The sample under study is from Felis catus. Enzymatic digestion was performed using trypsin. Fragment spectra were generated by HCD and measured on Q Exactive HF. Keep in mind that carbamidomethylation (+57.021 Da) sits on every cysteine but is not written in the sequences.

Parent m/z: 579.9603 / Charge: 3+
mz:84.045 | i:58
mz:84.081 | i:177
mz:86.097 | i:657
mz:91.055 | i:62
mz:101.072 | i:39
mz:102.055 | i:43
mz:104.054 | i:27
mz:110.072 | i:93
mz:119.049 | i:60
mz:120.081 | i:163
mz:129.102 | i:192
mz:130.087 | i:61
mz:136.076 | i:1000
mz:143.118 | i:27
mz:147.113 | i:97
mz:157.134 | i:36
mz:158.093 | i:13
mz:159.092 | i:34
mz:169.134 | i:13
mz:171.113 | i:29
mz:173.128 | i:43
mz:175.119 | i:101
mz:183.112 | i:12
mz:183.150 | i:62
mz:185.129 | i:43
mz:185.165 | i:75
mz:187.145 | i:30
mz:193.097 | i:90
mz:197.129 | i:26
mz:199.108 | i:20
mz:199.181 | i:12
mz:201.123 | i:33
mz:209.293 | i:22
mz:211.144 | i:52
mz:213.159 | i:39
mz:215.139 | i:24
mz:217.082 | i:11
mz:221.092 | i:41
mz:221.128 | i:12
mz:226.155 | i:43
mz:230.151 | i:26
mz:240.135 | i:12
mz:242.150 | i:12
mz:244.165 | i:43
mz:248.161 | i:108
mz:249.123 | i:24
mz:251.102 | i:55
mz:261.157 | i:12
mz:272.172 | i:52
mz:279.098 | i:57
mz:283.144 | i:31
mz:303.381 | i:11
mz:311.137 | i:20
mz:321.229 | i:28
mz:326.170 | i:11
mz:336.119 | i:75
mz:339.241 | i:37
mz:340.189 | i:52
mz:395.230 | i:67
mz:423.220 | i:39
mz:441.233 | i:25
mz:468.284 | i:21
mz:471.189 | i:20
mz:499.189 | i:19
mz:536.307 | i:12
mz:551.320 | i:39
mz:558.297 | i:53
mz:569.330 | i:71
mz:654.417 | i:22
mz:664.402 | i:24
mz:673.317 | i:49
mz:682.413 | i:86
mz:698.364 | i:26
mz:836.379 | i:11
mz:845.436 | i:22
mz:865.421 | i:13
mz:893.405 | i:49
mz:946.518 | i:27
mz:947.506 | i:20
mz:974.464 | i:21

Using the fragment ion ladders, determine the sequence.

Precursor m/z 579.9603, charge 3+, neutral mass 1736.859 Da.

With water plus a proton (19.018) as the starting point, the y ladder from the C-terminus reads:
y1 147.113: +128.095 = K
y2 248.161: +101.048 = T
y3 395.230: +147.069 = F
y4 558.297: +163.067 = Y
y5 673.317: +115.020 = D
y6 836.379: +163.062 = Y
y7 893.405: +57.026 = G
From the end of the y ladder to the whole peptide (MH+): 844.46 = residues not identified by this step

Stepping through the b ions from the N-terminus, beginning from a proton (1.007):
b2 226.155: +225.148 = a gap that fits K + P (order open)
b3 339.241: +113.086 = L/I
b4 468.284: +129.043 = E
b5 569.330: +101.046 = T
b6 682.413: +113.083 = L/I

Across the two ladders, b 682.413 to the complement of y 893.405: 163.06 = Y

From these steps alone: [225.148 Da]LETLYGYDYFTK. L = Leu or Ile.

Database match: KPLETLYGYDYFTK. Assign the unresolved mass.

225.148: KP, 225.148 by calculation
Total: 1736.866 Da calculated, 1736.859 Da from the precursor.

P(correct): 99%
Ion assignments: y1 at 147.113 | y2 at 248.161 | y3 at 395.230 | y4 at 558.297 | y5 at 673.317 | y6 at 836.379 | y7 at 893.405 | b2 at 226.155 | b3 at 339.241 | b4 at 468.284 | b5 at 569.330 | b6 at 682.413 | y1-18 at 129.102 | y1-17 at 130.087 | y2-18 at 230.151 | b3-18 at 321.229 | b5-18 at 551.320 | b6-18 at 664.402 | a6 at 654.417 | int PL-28 at 183.150 | int TL-28 at 187.145 | int YG-28 at 193.097 | int TL-18 at 197.129 | int PL at 211.144 | int TL at 215.139 | int YG at 221.092 | int FT-28 at 221.128 | int FT at 249.123 | int YD-28 at 251.102 | int YD at 279.098 | int YF-28 at 283.144 | int YF at 311.137 | int GYD at 336.119 | int PLE at 340.189 | int PLET at 441.233 | imm. E-18 at 84.045 | imm. K-17 at 84.081 | imm. L/I at 86.097 | imm. E at 102.055 | imm. F at 120.081 | imm. Y at 136.076